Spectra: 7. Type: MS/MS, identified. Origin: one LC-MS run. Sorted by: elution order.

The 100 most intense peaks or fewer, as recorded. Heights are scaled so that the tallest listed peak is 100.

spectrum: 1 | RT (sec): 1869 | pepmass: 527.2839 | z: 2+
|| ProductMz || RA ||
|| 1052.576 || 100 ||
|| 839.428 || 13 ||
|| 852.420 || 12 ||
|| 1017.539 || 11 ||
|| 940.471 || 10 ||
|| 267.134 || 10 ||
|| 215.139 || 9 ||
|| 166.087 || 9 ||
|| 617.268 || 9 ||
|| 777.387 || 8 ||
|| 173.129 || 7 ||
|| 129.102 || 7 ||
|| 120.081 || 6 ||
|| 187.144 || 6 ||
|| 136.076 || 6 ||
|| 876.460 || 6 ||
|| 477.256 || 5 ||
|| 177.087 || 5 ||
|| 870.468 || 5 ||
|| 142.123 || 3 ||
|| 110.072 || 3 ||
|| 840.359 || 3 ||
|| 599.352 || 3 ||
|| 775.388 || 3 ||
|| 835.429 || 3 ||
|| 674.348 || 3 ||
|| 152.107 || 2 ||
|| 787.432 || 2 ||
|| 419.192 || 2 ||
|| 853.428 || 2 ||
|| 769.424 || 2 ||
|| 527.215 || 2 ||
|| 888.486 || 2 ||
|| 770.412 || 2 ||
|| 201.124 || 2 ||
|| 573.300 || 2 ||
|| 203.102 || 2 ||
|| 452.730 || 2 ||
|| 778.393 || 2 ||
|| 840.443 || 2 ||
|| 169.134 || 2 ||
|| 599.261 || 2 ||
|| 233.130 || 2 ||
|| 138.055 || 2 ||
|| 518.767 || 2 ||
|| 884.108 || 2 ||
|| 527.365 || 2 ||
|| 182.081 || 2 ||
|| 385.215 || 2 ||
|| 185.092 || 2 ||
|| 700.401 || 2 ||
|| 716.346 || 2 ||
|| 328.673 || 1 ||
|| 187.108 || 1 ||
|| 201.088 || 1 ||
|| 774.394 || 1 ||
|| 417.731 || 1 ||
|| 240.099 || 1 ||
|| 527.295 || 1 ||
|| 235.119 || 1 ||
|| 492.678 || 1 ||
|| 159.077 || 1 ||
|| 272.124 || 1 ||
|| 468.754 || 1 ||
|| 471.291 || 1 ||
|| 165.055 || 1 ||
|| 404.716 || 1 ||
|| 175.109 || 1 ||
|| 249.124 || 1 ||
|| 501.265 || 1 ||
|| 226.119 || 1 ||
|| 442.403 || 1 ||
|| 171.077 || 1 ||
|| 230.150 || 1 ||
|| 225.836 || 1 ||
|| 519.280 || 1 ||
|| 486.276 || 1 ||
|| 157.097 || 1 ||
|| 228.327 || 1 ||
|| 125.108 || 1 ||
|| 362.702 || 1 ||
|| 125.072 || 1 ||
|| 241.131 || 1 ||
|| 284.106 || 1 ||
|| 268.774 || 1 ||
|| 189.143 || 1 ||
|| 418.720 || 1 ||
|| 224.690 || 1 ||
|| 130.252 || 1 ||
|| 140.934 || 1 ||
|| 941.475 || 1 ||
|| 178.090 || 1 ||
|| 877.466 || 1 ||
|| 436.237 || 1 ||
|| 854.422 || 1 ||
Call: LTKQQSTTF 99%
Order not shown by the fragments: K3-Q4, S6-T7
What each peak is: 120.081 [imm F], 166.087 [y1], 187.144 [a2], 215.139 [b2], 249.124 [y2-H2O], 267.134 [y2], 385.215 [b7-H2O^2+], 471.291 [b4], 518.767 [precursor-NH3^2+], 599.352 [b5], 769.424 [b7-H2O], 770.412 [b7-NH3], 787.432 [b7], 839.428 [y7], 870.468 [b8-H2O], 888.486 [b8], 940.471 [y8], 941.475 [y8 13C]

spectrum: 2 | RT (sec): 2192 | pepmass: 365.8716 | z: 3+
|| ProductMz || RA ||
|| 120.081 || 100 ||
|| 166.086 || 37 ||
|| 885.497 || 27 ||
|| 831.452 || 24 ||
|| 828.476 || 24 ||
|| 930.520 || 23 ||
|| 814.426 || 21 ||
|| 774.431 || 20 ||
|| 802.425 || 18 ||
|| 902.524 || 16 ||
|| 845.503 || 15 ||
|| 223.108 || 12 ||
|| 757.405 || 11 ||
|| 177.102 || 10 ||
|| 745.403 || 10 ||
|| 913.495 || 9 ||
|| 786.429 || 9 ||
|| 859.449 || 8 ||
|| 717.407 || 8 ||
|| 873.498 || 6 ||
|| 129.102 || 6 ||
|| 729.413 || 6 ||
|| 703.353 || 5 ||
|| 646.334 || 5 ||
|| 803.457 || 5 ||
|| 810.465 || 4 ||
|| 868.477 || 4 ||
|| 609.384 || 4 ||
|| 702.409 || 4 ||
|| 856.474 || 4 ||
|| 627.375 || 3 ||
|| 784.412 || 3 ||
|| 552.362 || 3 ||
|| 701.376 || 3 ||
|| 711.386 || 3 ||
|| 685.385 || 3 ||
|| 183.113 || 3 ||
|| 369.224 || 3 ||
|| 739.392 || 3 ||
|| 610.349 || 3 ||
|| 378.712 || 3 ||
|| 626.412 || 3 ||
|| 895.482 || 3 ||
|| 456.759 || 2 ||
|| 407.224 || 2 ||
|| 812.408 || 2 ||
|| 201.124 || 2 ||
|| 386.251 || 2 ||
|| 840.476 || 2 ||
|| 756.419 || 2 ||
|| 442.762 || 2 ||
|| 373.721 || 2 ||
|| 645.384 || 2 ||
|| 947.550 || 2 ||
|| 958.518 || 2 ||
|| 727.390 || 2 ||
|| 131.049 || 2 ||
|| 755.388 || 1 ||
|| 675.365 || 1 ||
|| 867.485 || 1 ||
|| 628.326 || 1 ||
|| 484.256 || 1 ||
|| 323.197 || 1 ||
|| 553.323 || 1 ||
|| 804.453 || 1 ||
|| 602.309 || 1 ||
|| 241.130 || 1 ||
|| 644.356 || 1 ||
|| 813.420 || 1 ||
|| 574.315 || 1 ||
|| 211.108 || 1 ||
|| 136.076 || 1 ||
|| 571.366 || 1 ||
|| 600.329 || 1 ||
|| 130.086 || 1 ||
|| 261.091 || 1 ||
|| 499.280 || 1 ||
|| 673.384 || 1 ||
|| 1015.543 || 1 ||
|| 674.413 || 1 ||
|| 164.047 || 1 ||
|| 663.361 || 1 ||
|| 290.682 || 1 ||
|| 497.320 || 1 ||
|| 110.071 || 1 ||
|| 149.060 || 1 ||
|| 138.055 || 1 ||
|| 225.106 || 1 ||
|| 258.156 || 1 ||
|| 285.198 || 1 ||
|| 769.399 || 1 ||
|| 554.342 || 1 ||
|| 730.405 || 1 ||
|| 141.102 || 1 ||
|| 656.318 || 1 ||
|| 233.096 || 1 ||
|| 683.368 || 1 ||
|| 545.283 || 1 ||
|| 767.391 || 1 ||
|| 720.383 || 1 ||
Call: KTRKMEVGF 99%
Order not shown by the fragments: T2-R3, K4-M5
What each peak is: 120.081 [imm F], 166.086 [y1], 223.108 [y2], 233.096 [int(ME-CO)], 258.156 [int(TR)], 261.091 [int(ME)], 323.197 [b5^2+], 369.224 [b3-NH3], 378.712 [b6-H2O^2+], 386.251 [b3], 456.759 [b8-H2O^2+], 484.256 [y8^2+], 497.320 [b4-NH3], 545.283 [int(RKME)], 627.375 [b5-H2O], 645.384 [b5], 756.419 [b6-H2O], 757.405 [b6-NH3], 774.431 [b6], 845.503 [a7], 856.474 [b7-NH3], 873.498 [b7], 902.524 [a8], 913.495 [b8-NH3], 930.520 [b8]

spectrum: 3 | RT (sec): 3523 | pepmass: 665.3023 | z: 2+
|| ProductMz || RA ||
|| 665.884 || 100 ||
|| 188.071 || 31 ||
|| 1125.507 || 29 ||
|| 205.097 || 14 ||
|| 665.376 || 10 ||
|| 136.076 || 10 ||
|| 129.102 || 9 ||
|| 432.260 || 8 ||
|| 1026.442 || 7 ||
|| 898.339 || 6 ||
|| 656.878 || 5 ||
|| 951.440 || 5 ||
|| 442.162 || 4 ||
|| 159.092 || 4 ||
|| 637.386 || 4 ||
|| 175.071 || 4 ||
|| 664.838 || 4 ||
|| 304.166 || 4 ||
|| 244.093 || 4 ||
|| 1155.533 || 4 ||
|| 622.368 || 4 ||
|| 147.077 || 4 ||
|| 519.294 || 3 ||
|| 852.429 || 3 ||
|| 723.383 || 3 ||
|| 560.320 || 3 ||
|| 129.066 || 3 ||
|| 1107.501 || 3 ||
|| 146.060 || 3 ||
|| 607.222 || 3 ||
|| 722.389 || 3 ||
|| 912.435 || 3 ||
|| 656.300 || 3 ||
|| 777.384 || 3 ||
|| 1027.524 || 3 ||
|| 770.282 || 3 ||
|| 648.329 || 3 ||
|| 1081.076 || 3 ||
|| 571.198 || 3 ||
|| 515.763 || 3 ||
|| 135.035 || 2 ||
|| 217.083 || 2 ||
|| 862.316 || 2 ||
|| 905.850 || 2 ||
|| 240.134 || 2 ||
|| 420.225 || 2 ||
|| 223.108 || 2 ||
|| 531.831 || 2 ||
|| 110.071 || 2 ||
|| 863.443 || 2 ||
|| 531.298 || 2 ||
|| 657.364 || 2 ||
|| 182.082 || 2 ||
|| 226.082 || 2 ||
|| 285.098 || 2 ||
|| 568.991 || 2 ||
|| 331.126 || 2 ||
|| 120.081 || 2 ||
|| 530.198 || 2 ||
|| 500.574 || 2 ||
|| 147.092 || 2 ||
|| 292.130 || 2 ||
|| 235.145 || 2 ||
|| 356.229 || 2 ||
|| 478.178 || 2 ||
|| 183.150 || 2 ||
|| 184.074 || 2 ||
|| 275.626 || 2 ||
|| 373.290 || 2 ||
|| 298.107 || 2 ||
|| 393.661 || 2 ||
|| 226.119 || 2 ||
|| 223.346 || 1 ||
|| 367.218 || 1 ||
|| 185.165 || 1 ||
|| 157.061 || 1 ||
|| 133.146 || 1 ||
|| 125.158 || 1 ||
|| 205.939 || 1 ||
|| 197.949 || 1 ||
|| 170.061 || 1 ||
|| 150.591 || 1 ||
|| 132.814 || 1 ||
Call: SSSSEEYQKVW 99%
Order not shown by the fragments: S3-E5
What each peak is: 136.076 [imm Y], 147.077 [a2], 157.061 [b2-H2O], 159.092 [imm W], 175.071 [b2], 205.097 [y1], 217.083 [int(SE)], 244.093 [b3-H2O], 292.130 [int(YQ)], 304.166 [y2], 331.126 [b4-H2O], 356.229 [int(QKV)], 420.225 [int(YQK)], 432.260 [y3], 478.178 [b5], 519.294 [int(YQKV)], 560.320 [y4], 607.222 [b6], 656.300 [precursor-H2O^2+], 723.383 [y5], 770.282 [b7], 852.429 [y6], 898.339 [b8], 1026.442 [b9], 1107.501 [b10-H2O], 1125.507 [b10], 1155.533 [y9]

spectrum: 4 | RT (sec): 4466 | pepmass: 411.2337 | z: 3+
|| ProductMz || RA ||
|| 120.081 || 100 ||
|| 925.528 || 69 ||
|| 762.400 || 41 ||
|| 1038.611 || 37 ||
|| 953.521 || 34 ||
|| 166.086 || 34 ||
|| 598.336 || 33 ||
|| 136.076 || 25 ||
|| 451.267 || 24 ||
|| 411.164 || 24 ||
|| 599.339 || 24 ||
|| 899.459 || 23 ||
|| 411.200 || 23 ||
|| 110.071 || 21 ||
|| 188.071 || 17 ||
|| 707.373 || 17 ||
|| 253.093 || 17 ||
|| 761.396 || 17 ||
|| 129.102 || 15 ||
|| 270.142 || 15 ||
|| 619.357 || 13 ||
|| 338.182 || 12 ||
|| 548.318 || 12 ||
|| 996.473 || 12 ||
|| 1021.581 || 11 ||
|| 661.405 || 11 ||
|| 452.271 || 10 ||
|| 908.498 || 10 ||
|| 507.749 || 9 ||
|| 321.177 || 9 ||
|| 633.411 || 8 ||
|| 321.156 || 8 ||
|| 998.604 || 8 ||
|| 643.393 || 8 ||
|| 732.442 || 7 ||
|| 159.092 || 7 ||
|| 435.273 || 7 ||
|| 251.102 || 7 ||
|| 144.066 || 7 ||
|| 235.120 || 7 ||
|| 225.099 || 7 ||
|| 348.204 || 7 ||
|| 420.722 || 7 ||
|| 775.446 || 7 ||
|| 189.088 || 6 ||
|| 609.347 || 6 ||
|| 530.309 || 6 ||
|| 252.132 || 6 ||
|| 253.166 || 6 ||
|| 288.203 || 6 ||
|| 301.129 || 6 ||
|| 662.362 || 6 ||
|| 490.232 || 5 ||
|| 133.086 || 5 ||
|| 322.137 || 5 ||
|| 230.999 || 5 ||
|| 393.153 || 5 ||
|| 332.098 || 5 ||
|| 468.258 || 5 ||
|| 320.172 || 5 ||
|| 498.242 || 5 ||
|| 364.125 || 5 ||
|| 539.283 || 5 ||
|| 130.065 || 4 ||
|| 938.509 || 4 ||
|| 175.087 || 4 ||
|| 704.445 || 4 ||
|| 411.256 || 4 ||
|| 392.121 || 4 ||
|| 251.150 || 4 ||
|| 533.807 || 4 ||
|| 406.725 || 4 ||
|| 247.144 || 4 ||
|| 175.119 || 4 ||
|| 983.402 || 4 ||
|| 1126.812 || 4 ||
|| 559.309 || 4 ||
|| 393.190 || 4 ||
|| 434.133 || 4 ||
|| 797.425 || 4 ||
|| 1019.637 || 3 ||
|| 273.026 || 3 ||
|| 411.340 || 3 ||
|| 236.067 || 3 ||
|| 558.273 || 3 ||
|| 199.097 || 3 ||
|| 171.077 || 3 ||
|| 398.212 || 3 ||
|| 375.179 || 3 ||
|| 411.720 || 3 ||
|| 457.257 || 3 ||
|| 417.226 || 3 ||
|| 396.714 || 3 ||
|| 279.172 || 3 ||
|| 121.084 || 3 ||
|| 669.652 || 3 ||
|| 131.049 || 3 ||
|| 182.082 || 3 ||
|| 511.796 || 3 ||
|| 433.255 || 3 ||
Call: KYYRQTLLF 95%
Order not shown by the fragments: K1-T6
What each peak is: 120.081 [imm F], 121.084 [imm F 13C], 136.076 [imm Y], 166.086 [y1], 279.172 [y2], 420.722 [b6^2+], 468.258 [b7-H2O^2+], 533.807 [b8^2+], 925.528 [a7], 953.521 [b7]

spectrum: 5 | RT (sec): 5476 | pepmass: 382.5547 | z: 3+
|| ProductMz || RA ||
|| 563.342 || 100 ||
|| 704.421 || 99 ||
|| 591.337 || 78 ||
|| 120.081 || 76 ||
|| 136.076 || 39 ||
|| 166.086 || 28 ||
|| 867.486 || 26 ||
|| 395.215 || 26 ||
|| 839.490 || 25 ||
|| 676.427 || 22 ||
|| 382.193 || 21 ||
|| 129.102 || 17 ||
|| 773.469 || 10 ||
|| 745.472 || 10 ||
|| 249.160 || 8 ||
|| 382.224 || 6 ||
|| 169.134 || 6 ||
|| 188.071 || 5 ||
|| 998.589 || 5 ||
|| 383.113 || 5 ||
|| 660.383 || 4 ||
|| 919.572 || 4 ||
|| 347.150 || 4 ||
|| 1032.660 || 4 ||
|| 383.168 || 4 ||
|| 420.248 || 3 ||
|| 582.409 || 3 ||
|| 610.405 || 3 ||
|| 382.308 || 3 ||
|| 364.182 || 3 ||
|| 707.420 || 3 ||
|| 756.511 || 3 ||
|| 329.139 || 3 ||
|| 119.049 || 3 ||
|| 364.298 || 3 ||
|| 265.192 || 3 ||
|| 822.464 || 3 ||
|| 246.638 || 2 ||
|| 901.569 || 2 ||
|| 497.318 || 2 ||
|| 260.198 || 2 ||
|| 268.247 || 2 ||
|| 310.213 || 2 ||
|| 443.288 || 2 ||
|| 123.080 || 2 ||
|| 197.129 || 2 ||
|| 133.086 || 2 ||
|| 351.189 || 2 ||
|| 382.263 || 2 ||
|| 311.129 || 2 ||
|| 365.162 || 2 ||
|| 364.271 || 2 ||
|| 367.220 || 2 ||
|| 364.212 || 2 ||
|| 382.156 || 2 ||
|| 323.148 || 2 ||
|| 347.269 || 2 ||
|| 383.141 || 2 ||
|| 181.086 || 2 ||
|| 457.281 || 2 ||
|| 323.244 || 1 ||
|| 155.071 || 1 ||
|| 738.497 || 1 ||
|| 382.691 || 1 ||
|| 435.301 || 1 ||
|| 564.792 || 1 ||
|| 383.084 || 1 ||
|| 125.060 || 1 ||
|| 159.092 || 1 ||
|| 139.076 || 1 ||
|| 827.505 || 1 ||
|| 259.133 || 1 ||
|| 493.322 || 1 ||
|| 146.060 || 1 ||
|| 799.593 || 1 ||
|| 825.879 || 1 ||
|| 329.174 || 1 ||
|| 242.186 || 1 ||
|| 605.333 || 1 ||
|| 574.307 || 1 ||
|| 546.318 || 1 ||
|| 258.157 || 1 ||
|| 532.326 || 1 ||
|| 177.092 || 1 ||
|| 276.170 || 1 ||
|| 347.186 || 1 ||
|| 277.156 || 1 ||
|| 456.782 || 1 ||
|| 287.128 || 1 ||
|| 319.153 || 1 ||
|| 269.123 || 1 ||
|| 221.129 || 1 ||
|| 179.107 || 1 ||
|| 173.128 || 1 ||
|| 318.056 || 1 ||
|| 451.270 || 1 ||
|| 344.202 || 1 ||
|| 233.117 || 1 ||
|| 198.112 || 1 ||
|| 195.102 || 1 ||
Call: RTHPVLYLF 99%
Order not shown by the fragments: R1-T2
What each peak is: 120.081 [imm F], 136.076 [imm Y], 166.086 [y1], 169.134 [int(PV-CO)], 197.129 [int(PV)], 198.112 [b3^2+], 246.638 [b4^2+], 249.160 [int(LY-CO)], 258.157 [b2], 277.156 [int(LY)], 310.213 [int(PVL)], 344.202 [b6-NH3^2+], 367.220 [a3], 395.215 [b3], 563.342 [a5], 574.307 [b5-NH3], 591.337 [b5], 676.427 [a6], 704.421 [b6], 839.490 [a7], 867.486 [b7]

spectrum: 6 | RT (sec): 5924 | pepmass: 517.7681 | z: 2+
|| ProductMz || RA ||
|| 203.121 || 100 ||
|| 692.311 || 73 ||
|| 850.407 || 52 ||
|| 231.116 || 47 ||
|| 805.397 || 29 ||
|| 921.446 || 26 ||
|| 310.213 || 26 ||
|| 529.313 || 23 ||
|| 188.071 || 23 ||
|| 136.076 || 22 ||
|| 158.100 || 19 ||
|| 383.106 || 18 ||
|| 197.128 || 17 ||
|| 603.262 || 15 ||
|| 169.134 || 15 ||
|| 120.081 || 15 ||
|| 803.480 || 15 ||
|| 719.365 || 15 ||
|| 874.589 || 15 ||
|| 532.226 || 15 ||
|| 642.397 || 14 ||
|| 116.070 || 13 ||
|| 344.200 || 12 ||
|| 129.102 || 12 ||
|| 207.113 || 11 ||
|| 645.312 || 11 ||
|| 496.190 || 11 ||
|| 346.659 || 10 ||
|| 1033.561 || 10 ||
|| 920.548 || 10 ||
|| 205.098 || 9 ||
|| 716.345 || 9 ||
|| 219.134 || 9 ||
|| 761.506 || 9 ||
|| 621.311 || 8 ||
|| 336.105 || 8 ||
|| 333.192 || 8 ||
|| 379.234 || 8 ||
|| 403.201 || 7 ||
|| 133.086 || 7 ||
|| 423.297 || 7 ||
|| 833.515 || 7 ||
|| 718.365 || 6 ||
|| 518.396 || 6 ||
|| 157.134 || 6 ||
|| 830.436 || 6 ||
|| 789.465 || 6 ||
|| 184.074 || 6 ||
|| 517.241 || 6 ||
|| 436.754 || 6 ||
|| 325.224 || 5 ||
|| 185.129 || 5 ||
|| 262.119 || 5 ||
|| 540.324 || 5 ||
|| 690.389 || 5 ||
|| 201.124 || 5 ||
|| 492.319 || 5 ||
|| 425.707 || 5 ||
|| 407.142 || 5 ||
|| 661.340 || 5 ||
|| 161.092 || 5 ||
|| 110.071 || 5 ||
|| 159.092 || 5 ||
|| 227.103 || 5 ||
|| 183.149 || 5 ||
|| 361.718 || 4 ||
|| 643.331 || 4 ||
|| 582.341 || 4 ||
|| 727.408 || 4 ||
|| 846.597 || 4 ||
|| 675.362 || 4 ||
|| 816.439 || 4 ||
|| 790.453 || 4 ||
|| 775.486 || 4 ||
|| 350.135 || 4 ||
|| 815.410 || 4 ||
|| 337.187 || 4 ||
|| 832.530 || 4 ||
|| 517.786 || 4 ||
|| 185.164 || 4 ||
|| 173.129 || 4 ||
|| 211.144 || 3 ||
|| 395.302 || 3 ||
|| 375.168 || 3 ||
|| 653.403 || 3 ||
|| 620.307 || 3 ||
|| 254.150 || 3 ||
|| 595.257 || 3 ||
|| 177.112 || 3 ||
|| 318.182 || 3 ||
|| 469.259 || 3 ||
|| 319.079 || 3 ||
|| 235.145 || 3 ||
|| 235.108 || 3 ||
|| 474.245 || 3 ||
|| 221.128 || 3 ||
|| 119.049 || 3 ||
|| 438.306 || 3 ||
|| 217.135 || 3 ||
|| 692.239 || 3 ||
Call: LAMLRGMGW 90%
Order not shown by the fragments: L4-M7
What each peak is: 157.134 [a2], 159.092 [imm W], 185.129 [b2], 205.098 [y1], 262.119 [y2], 425.707 [y7^2+], 719.365 [y6], 830.436 [b8], 850.407 [y7], 921.446 [y8]

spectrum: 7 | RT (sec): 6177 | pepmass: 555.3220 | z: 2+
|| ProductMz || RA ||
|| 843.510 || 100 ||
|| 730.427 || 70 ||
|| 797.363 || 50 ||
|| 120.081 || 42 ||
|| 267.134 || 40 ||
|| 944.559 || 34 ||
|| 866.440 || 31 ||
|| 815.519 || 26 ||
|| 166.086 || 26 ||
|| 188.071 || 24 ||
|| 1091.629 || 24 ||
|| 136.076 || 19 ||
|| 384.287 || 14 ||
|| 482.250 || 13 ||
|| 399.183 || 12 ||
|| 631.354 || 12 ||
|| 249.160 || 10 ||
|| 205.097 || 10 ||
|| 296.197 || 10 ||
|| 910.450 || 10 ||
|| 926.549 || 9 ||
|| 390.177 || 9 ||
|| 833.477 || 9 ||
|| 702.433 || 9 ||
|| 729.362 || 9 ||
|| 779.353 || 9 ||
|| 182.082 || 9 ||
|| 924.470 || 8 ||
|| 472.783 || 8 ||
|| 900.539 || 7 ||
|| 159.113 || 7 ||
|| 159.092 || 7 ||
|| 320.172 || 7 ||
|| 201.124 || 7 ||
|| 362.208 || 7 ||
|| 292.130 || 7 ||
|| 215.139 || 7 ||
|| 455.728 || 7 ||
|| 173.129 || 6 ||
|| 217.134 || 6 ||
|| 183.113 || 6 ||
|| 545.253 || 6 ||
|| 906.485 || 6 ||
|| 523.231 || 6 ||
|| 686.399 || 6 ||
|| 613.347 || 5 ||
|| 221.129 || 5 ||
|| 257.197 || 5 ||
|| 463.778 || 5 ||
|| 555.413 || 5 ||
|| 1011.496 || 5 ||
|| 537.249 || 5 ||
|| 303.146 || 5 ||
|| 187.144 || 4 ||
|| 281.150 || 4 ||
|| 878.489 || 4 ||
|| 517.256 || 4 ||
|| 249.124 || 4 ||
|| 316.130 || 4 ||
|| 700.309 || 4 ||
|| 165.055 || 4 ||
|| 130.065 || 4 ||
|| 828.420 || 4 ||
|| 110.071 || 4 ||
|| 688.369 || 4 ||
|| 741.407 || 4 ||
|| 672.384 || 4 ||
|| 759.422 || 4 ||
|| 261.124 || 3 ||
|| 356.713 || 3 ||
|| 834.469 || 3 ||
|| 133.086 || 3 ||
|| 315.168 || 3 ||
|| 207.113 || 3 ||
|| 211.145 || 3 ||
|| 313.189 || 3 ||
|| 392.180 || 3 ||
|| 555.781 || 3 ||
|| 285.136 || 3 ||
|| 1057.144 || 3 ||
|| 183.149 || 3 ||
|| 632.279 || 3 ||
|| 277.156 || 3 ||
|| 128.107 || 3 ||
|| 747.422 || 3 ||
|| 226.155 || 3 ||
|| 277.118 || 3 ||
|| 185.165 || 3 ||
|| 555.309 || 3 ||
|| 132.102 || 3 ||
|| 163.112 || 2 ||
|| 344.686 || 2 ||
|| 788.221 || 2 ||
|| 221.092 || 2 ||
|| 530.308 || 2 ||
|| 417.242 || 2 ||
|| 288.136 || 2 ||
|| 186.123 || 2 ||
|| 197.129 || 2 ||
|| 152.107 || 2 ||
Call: YRPLTVLTF 99%
Order not shown by the fragments: Y1-R2, P3-L4
What each peak is: 120.081 [imm F], 136.076 [imm Y], 166.086 [y1], 173.129 [int(TV-CO)], 183.113 [int(TV-H2O)], 183.149 [int(PL-CO)], 187.144 [int(LT-CO)], 197.129 [int(LT-H2O)], 201.124 [int(TV)], 211.145 [int(PL)], 215.139 [int(LT)], 249.124 [y2-H2O], 267.134 [y2], 303.146 [b2-NH3], 320.172 [b2], 356.713 [b6-H2O^2+], 362.208 [y3-H2O], 463.778 [b8-H2O^2+], 472.783 [b8^2+], 530.308 [b4], 613.347 [b5-H2O], 631.354 [b5], 702.433 [a6], 730.427 [b6], 815.519 [a7], 843.510 [b7], 926.549 [b8-H2O], 944.559 [b8]

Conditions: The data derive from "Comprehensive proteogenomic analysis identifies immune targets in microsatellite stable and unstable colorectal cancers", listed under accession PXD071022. The biological material was derived from Homo sapiens. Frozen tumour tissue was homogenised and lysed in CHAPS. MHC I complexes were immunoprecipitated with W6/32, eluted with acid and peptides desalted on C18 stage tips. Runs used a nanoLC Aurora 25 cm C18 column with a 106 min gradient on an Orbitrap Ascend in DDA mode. Experimental condition: material: primary tumor tissue (colon); clinical group: colorectal adenocarcinoma; extract: HLA class I peptides (W6/32 immunoprecipitation). Proteolytic digestion was not part of the sample preparation. The instrument used was Orbitrap Ascend.